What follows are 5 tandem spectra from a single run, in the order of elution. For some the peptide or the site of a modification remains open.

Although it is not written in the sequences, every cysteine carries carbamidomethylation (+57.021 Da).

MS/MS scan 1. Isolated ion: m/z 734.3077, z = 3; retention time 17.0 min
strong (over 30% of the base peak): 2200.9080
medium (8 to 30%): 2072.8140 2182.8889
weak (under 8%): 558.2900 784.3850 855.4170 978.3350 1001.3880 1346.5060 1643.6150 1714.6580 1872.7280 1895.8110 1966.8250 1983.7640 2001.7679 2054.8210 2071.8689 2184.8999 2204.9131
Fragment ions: 978.3350 -> y9; 1346.5060 -> y13; 1643.6150 -> y16 +PEA; 1714.6580 -> y17 +A; 1872.7280 -> y19 +GT; 2001.7679 -> y20 +E; 2072.8140 -> y21 +A; 558.2900 -> b6; 784.3850 -> b8 +PE; 855.4170 -> b9 +A; 1895.8110 -> b19; 1966.8250 -> b20 +A; 1983.7640 -> y20-H2O; 2054.8210 -> y21-H2O; 2200.9080 -> prec
First choice: KAEGTAPEAPAAESESTTEASE, carrying a calcium ion in place of two protons (+37.947 Da) at an undetermined site
Match probability: 0.40

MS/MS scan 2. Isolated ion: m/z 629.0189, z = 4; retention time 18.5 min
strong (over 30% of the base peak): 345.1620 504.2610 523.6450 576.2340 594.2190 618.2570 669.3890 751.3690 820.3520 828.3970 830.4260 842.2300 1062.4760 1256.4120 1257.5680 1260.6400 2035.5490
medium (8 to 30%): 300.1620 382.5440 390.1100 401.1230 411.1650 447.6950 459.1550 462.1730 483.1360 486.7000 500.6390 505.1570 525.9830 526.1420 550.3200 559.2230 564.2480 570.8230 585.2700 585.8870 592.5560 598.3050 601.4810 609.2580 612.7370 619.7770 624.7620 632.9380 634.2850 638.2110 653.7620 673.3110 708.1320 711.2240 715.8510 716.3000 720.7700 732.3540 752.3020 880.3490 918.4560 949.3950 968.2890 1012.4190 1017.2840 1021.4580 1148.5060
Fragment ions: 669.3890 -> y7; 715.8510 -> y13^2; 751.3690 -> y14^2 +A; 1148.5060 -> y22^2; 842.2300 -> b8; 624.7620 -> prec-NH3^4
First choice: GCPDTDGDGIADKDDKCPTVAGPK, carrying an aluminium ion in place of three protons (+23.958 Da) at an undetermined site
Match probability: 0.40

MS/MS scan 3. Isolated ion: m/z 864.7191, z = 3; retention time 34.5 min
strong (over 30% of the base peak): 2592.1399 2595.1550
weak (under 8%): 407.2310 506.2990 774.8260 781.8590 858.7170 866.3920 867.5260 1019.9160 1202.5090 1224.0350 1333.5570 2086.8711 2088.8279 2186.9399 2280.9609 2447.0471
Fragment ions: 407.2310 -> y3 +PYK; 506.2990 -> y4 +V; 774.8260 -> y13^2; 2086.8711 -> b18; 1333.5570 -> b11-H2O; 858.7170 -> prec-H2O^3; 2592.1399 -> prec
First choice: VVNDKPDFECM(+15.99)VEGHT(-18.01)DDVPYK
Match probability: 0.10
Close rivals: VVNDKPDFECM(+15.99)VEGHTDD(-18.01)VPYK - 0.10; VVNDKPDFECM(+15.99)VEGHTD(-18.01)DVPYK - 0.05; VVNDKPDFECM(+15.99)VE(-18.01)GHTDDVPYK - 0.05
Too few site-determining ions to place the modification firmly.

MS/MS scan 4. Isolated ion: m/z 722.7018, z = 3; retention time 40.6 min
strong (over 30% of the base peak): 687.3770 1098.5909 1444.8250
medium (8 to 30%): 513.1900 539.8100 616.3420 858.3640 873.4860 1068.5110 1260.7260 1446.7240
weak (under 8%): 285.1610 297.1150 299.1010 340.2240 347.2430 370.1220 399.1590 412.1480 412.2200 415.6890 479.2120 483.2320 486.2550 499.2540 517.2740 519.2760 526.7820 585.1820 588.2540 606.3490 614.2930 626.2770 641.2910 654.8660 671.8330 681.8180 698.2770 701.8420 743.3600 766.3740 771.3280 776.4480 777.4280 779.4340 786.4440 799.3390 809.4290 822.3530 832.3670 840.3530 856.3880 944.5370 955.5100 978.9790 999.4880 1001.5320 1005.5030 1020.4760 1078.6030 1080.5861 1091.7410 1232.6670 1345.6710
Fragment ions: 517.2740 -> y5; 616.3420 -> y6 +V; 687.3770 -> y7 +A; 786.4440 -> y8 +V; 873.4860 -> y9 +S; 1001.5320 -> y11 +GA; 1098.5909 -> y12 +P; 606.3490 -> y13^2 +L; 654.8660 -> y14^2 +P; 1005.5030 -> y21^2; 486.2550 -> b5; 858.3640 -> b9; 1068.5110 -> b11 +PL; 1080.5861 -> y12-H2O; 840.3530 -> b9-H2O; 412.2200 -> internal-PGASV
First choice: GVITDS(-18.01)DGMPLPGASVAVQGGQK
Match probability: 0.40
Close rivals: GVITDSD(-18.01)GMPLPGASVAVQGGQK - 0.40
Too few site-determining ions to place the modification firmly.

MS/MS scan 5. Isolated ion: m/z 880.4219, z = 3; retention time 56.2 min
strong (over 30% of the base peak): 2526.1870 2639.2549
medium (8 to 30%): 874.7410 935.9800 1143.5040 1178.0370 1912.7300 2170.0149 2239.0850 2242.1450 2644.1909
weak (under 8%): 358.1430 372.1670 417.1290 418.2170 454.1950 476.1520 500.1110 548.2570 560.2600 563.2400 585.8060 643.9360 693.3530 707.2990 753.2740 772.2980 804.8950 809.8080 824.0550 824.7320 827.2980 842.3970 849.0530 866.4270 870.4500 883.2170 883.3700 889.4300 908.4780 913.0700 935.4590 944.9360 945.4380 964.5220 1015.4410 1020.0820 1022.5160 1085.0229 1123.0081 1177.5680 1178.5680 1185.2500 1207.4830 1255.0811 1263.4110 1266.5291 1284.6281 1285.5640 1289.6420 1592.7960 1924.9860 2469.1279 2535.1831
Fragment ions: 908.4780 -> y8; 1022.5160 -> y9 +N; 1284.6281 -> y11 +DF; 935.4590 -> y16^2; 1085.0229 -> y19^2 +D(-18.01)MA; 1177.5680 -> y21^2 +NA; 2469.1279 -> y22 +D; 2526.1870 -> y23 +G; 804.8950 -> y14-NH3^2; 1255.0811 -> y23-NH3^2; 454.1950 -> b5-NH3; 753.2740 -> b8-NH3; 874.7410 -> prec-NH3^3; 2639.2549 -> prec
First choice: LGDNAD(-18.01)MAMIELVDFNELYNGGKK
Match probability: 0.35

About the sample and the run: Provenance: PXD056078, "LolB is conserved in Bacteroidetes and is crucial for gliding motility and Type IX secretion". The sample material stems from Flavobacterium johnsoniae. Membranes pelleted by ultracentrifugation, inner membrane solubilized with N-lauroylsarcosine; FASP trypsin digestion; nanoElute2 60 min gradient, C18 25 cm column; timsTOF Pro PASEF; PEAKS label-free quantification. For digestion, trypsin was used. Data were collected on timsTOF Pro.